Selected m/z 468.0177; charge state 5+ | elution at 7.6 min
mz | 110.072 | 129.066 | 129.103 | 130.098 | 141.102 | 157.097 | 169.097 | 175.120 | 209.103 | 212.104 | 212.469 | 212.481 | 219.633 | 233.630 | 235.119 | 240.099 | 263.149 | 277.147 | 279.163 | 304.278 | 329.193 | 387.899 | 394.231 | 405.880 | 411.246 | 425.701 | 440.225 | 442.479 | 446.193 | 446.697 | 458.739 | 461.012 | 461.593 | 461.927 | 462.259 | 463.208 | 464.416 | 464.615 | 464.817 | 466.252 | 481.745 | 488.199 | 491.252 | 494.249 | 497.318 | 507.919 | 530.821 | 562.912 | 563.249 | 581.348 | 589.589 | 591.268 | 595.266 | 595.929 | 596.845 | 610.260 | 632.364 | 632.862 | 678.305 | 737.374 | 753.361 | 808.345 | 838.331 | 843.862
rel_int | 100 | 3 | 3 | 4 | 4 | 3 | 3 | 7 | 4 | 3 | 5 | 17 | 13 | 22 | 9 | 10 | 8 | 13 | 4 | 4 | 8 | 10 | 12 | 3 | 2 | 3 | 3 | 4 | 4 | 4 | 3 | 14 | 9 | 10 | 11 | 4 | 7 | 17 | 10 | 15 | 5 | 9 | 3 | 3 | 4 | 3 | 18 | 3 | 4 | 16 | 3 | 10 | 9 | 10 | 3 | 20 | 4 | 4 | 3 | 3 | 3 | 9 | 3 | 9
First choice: RTAHSPASATHPFHC[+57.0215]SQC[+57.0215]QR 99%
Formula: C95H146N36O30S2 | Precursor mass error: +3.2 ppm | Protein's organism: Homo sapiens
Annotated peaks:
mz,ion
175.120,y1
463.208,y3
591.268,y4
678.305,y5
838.331,y6
488.199,y7++
610.260,y9++
808.345,y13++
843.862,y14++
562.912,y14+++
595.266,y15+++
329.193,b3
466.252,b4
233.630,b4++
277.147,b5++
440.225,b9++
481.745,b10-H2O++
464.416,parent-H2O^5
464.615,parent-NH3^5
141.102,int PA-CO
169.097,int PA
209.103,int AH
235.119,int HP
110.072,immonium H
464.817,parent-NH3^5 isotope
563.249,y14+++ isotope

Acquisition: The sample was prepared from Homo sapiens. Sample details: strain: U2OS; material: cells; method: Q Exactive HF; fraction: F6. Digestion of the proteins employed trypsin. Dissociation method: HCD.